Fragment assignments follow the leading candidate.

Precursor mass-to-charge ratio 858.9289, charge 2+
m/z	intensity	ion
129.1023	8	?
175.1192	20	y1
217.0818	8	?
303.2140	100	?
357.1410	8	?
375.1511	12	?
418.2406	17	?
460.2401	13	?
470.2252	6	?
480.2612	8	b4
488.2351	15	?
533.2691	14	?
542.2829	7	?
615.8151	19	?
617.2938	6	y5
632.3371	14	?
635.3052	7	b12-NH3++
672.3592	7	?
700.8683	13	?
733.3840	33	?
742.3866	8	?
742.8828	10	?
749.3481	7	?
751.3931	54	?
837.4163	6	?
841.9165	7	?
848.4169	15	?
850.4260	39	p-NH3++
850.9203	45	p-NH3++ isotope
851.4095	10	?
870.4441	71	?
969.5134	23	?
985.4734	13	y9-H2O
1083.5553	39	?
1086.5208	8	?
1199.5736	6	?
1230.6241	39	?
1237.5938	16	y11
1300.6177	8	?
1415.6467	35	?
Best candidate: GFKFPHELSGGEQQR
Chance of being right: 60%
Neutral mass: 1715.843 Da
Probably co-isolated: TDTGLFNVHTVDDKR, 2+, precursor 859.43. Ions: b2 217.0818, y2 303.2140, b4 375.1511, y3 418.2406, b5 488.2351, y4 533.2691, y5 632.3371, y6 733.3840, b7 749.3481, b8 848.4169, y7 870.4441, y8 969.5134, y9 1083.5553, b10 1086.5208, y10 1230.6241, b12 1300.6177, b13 1415.6467

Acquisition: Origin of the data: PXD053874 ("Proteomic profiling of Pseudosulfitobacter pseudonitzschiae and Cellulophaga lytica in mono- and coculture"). Species listed for the study: Cellulophaga lytica and Pseudosulfitobacter pseudonitzschiae. Recorded for this sample: material: cells from agar colonies; medium: RMAR agar (1.2% agar). Proteins were digested with trypsin. Fragmentation was carried out by HCD, with Orbitrap Exploris 480 as the instrument.